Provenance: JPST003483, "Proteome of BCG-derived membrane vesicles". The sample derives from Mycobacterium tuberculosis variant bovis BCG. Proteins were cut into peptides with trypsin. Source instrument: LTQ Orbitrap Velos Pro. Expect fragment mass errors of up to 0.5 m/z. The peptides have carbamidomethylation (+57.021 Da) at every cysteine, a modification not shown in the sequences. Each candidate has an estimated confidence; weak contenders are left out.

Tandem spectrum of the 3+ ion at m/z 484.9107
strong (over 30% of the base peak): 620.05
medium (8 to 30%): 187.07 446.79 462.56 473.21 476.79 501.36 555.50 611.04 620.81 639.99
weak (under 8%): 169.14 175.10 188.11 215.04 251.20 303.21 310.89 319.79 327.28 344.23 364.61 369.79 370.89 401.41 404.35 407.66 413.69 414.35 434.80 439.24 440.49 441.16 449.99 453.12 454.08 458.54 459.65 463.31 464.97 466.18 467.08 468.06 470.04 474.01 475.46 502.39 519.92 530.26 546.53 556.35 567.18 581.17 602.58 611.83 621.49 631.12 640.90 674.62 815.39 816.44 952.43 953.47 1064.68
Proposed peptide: DVEADREHPTKR
Confidence: 99%
Molecular formula: C59H97N21O22; Calculated mass: 1451.7117 Da; Intensity explained: 72%; Cleavages seen: 9 of 11; Organism: Mycobacterium tuberculosis; Order not shown by the fragments: R6-E7, T10-K11
Fragment assignments: 175.10: y_1 | 187.07: a_2 | 215.04: b_2 | 319.79: y_5++ | 344.23: b_3 | 404.35: y_3 | 446.79: y_11+++ | 462.56: y_7++ | 476.79: b_8++ | 501.36: y_4 | 502.39: y_4 13C | 519.92: y_8++ | 530.26: b_5 | 555.50: y_9++ | 611.04: y_10-H2O++ | 620.05: y_10++ | 639.99: b_11++ | 815.39: b_7 | 816.44: b_7 13C | 952.43: b_8 | 953.47: b_8 13C